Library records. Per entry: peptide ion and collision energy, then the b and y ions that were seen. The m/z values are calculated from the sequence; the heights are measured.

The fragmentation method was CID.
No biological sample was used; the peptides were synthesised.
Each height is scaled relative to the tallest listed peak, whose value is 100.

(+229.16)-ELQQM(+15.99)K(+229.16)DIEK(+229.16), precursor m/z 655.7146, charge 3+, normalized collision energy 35
[359.213, 25] = b1
[376.276, 35] = y1
[472.297, 14] = b2
[505.318, 26] = y2
[545.847, 13] = y5++
[600.355, 19] = b3
[616.857, 11] = b6++
[618.402, 100] = y3
[619.365, 42] = y6++
[674.371, 97] = b7++
[683.394, 9] = y7++
[728.414, 15] = b4
[730.913, 15] = b8++
[733.429, 20] = y4
[747.424, 10] = y8++
[795.434, 20] = b9++
[803.966, 35] = y9++
[875.449, 18] = b5
[1090.687, 2] = y5

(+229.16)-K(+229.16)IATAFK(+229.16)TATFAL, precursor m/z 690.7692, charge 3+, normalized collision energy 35
[294.218, 6] = b1++
[350.760, 8] = b2++
[386.278, 15] = b3++
[436.802, 6] = b4++
[472.321, 13] = b5++
[545.855, 4] = b6++
[587.428, 2] = b1
[599.855, 2] = y9++
[623.340, 100] = y6
[724.484, 28] = b7++
[775.008, 9] = b8++
[810.526, 17] = b9++
[861.050, 32] = b10++
[934.584, 15] = b11++
[943.634, 2] = b5
[970.103, 13] = b12++
[980.598, 6] = y7
[1127.666, 4] = y8
[1198.703, 2] = y9
[1299.751, 4] = y10

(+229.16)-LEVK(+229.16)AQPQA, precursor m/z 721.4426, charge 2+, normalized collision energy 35
[315.166, 24] = y3
[343.254, 8] = b1
[464.815, 9] = b4++
[472.297, 17] = b2
[500.334, 11] = b5++
[550.319, 29] = y8++
[564.363, 100] = b6++
[571.365, 7] = b3
[612.889, 5] = b7++
[676.919, 79] = b8++
[871.520, 10] = y6
[928.623, 9] = b4
[970.588, 15] = y7
[999.660, 12] = b5
[1099.631, 14] = y8
[1127.719, 57] = b6

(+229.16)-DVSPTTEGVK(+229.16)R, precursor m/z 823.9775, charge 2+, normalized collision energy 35
[345.197, 27] = b1
[444.266, 13] = b2
[531.298, 20] = b3
[532.377, 7] = y2
[558.832, 11] = y8++
[602.348, 9] = y9++
[628.350, 3] = b4
[631.445, 2] = y3
[651.883, 100] = y10++
[688.467, 33] = y4
[729.398, 3] = b5
[736.922, 17] = b10++
[817.509, 2] = y5
[830.446, 1] = b6
[918.557, 4] = y6
[959.488, 21] = b7
[1016.510, 2] = b8
[1019.605, 2] = y7
[1115.578, 4] = b9
[1116.657, 32] = y8
[1203.689, 20] = y9
[1302.758, 17] = y10
[1472.836, 10] = b10